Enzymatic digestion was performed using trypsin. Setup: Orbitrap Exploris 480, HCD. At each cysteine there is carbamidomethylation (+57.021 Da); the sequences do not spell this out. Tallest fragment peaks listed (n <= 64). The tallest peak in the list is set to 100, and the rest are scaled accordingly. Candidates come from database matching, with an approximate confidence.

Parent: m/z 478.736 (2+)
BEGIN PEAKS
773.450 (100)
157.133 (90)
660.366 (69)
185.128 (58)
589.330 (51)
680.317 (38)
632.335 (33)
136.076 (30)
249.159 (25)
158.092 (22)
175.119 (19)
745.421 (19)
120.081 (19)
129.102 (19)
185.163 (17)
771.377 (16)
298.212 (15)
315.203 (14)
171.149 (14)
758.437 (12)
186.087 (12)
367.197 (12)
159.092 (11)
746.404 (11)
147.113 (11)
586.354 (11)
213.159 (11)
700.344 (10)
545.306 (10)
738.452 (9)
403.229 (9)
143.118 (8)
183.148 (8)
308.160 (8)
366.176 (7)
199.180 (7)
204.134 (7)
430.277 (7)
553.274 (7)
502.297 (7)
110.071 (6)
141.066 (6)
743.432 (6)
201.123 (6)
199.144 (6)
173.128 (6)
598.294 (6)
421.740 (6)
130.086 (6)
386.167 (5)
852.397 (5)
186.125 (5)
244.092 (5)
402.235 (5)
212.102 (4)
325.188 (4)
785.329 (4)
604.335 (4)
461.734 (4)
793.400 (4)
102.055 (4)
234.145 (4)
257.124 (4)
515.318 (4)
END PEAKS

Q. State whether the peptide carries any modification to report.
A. No, nothing to report.

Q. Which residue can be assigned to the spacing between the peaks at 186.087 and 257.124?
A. Observed 71.037, residue mass 71.037, matched to alanine (A).

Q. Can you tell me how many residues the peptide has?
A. It has 8 residues.

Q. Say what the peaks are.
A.
mz,ion
147.113,y1+
204.134,y2+
367.197,y3+
553.274,y4+
700.344,y5+
771.377,y6+
186.087,b2+
257.124,b3+
129.102,y1-H2O+
130.086,y1-NH3+
186.125,y2-H2O+
158.092,a2+
120.081,imm F
136.076,imm Y
159.092,imm W

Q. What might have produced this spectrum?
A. NAAFWYGK
Match probability: 0.99
Probably co-isolated: AILASVVER, charge 2, m/z 479.29; its peaks: y1+ 175.119, b2+ 185.128, b3+ 298.212, y3+ 403.229, y4+ 502.297, y5+ 589.330, y6+ 660.366, y7+ 773.450